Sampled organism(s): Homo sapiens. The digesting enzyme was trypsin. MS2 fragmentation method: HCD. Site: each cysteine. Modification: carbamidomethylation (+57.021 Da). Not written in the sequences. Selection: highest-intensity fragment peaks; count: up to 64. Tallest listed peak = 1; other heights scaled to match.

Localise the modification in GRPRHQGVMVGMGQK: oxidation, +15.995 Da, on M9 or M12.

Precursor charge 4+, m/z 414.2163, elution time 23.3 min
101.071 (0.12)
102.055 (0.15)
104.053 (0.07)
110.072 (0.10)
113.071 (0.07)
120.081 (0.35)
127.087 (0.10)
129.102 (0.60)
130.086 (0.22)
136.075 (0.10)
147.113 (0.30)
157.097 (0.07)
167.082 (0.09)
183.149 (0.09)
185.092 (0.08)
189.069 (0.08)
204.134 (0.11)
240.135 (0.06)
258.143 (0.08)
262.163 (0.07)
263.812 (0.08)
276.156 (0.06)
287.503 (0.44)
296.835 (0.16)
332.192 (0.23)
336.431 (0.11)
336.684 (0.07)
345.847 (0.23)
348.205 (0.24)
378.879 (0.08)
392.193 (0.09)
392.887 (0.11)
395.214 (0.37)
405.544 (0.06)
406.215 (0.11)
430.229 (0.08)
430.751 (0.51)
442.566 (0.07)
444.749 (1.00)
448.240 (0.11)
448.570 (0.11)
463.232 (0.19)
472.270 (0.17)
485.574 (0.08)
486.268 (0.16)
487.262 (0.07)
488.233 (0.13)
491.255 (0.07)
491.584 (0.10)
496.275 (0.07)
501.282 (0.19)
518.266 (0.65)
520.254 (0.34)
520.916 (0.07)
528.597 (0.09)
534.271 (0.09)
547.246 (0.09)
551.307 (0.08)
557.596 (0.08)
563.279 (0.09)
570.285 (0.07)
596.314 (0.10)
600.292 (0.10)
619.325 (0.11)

The site of modification is M9; the peptide is GRPRHQGVM(ox)VGMGQK. There is a fit between b9+++ at 345.847, b9++ at 518.266 and y5 at 520.254 and M9, and none between b9+++ at 345.847, b9++ at 518.266 and y5 at 520.254 and M12.

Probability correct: 99%
Marked peaks: Q immonium at 101.071, M immonium at 104.053, H immonium at 110.072, y1-H2O at 129.102, y1-NH3 at 130.086, y1 at 147.113, int(GV) at 157.097, int(GM) at 189.069, y2-NH3 at 258.143, b7+++ at 263.812, b8+++ at 296.835, y3 at 332.192, b9+++ at 345.847, b7++ at 395.214, b8++ at 444.749, y4 at 463.232, b9++ at 518.266, y5 at 520.254, b11++ at 596.314, y6 at 619.325